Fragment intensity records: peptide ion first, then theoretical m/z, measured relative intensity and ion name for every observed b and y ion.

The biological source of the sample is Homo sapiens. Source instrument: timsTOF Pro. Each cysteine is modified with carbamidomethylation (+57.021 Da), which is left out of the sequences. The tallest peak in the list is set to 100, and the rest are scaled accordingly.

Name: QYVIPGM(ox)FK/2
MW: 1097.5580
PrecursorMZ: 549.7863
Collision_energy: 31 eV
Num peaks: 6
292.129 100 b2
391.198 73 b3
498.238 54 y4
595.291 55 y5
658.356 72 b6
708.375 69 y6

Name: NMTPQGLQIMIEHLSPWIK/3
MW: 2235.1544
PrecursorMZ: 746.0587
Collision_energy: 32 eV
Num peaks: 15
246.091 22 b2
272.168 17 y4^2+
347.138 38 b3
446.276 66 y3
543.329 28 y4
630.361 38 y5
747.911 46 y12^2+
880.504 44 y7
945.519 100 y16^2+
996.043 31 y17^2+
1009.547 22 y8
1114.538 22 b10
1122.631 21 y9
1366.755 29 y11
1494.814 6 y12

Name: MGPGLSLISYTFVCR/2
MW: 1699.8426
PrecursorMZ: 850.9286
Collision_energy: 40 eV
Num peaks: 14
286.122 65 b3
335.150 100 y2
343.143 39 b4
456.228 26 b5
543.260 65 b6
656.344 45 b7
682.334 36 y5
769.428 37 b8
845.397 50 y6
932.429 46 y7
1045.514 31 y8
1158.598 34 y9
1245.630 39 y10
1415.735 22 y12

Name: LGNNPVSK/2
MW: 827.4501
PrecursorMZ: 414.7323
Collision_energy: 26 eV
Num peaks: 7
234.145 38 y2
333.213 20 y3
430.266 28 y4
496.251 33 b5
544.309 8 y5
658.352 21 y6
715.373 100 y7

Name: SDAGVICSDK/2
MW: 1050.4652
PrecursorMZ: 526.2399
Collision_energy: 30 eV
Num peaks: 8
274.103 59 b3
349.172 54 y3
430.193 64 b5
509.202 41 y4
622.286 100 y5
721.355 67 y6
778.376 67 y7
849.413 93 y8

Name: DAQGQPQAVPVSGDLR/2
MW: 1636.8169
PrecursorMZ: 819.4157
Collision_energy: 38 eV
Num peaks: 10
315.130 44 b3
372.151 65 b4
460.251 48 y4
500.210 71 b5
646.352 49 y6
743.405 100 y7
796.358 31 b8
842.473 33 y8
913.510 48 y9
1138.621 44 y11

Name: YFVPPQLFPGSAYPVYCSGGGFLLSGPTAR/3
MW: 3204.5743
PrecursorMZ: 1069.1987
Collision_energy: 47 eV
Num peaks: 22
311.139 72 b2
501.278 53 y5
538.298 7 y11^2+
588.310 40 y6
690.340 98 y14^2+
701.394 100 y7
814.478 78 y8
845.456 36 b7
869.933 75 y17^2+
951.464 69 y18^2+
961.547 53 y9
992.524 44 b8
1018.568 79 y10
1075.589 52 y11
1089.577 9 b9
1107.536 47 y22^2+
1132.611 50 y12
1219.643 59 y13
1237.612 16 y24^2+
1304.667 57 b12
1379.674 81 y14
1467.731 43 b13

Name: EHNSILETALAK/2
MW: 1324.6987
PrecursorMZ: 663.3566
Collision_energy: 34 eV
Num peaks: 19
218.150 53 y2
267.109 75 b2
331.234 60 y3
381.152 44 b3
402.271 64 y4
468.184 57 b4
503.319 53 y5
581.268 100 b5
632.361 23 y6
694.352 55 b6
745.445 14 y7
823.394 31 b7
858.529 38 y8
924.442 51 b8
945.562 79 y9
995.479 25 b9
1059.604 36 y10
1108.563 70 b10
1179.600 48 b11

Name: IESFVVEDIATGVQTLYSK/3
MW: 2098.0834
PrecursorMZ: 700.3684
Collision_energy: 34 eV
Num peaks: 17
397.208 70 y3
477.234 60 b4
510.292 59 y4
534.290 36 y10^2+
576.303 27 b5
611.340 46 y5
675.371 65 b6
739.398 45 y6
804.414 58 b7
838.467 59 y7
885.470 52 y16^2+
895.488 52 y8
919.441 60 b8
996.536 100 y9
1032.525 56 b9
1067.573 55 y10
1103.562 54 b10

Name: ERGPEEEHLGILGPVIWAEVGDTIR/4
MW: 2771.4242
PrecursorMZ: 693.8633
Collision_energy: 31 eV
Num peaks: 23
389.251 21 y3
504.278 17 y4
523.767 20 y9^2+
561.299 100 y5
567.762 46 b10^2+
569.268 32 b5
624.304 35 b11^2+
660.367 59 y6
680.846 71 b12^2+
709.357 42 b13^2+
757.884 28 b14^2+
789.410 15 y7
807.418 45 b15^2+
819.964 22 y15^2+
827.353 23 b7
860.447 57 y8
863.960 67 b16^2+
964.412 9 b8
992.518 18 b18^2+
1046.526 51 y9
1057.039 29 b19^2+
1077.496 21 b9
1134.517 20 b10

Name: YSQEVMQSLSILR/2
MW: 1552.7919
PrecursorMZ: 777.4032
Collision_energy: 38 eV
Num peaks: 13
288.203 81 y2
379.161 50 b3
488.319 80 y4
508.204 77 b4
601.403 52 y5
607.272 80 b5
688.435 53 y6
738.313 46 b6
816.494 100 y7
947.534 86 y8
1046.603 78 y9
1175.645 57 y10
1303.704 77 y11

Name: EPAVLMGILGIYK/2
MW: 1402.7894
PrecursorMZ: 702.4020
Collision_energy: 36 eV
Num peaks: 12
310.176 100 y2
397.208 72 b4
423.260 85 y3
480.282 39 y4
510.292 49 b5
593.366 45 y5
698.354 32 b7
763.471 67 y7
894.512 69 y8
1007.596 61 y9
1106.664 45 y10
1177.701 40 y11